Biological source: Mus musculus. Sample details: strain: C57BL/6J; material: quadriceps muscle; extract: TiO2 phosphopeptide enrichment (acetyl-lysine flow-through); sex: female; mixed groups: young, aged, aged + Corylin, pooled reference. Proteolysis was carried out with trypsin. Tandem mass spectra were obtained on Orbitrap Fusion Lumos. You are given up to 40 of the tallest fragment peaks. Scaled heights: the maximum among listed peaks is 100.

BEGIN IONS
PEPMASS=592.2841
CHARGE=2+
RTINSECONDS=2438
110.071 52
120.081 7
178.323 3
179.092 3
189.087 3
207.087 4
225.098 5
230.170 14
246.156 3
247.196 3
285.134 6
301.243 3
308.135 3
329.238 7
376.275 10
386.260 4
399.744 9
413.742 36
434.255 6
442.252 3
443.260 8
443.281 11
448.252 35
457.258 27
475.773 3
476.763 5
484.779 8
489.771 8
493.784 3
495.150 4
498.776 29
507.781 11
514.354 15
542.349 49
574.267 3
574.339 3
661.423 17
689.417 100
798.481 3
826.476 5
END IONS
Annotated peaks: [(495.150, "y4"), (329.238, "b1 +[+229.1629]-V"), (386.260, "b2 +G"), (443.281, "b3 +G"), (542.349, "b4 +V"), (689.417, "b5 +F"), (826.476, "b6 +H"), (413.742, "b6²⁺"), (457.258, "b7²⁺ +S"), (507.781, "b8²⁺ +T"), (448.252, "b7-H2O²⁺"), (498.776, "b8-H2O²⁺"), (301.243, "a1"), (514.354, "a4"), (661.423, "a5"), (798.481, "a6"), (189.087, "internal ST"), (207.087, "internal HS-H2O"), (225.098, "internal HS"), (285.134, "internal FH"), (110.071, "imm H"), (120.081, "imm F"), (230.170, "intact tag")]
Peptide matches:
1. [+229.1629]-VGGVFHSTC[+47.9847] (85%)
Elemental formula: C47[13C]4H79N12[15N]O17S
Mass error: -0.5 ppm
Explained intensity: 84%
Bonds covered: 8 of 8
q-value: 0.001
Organism: Mus musculus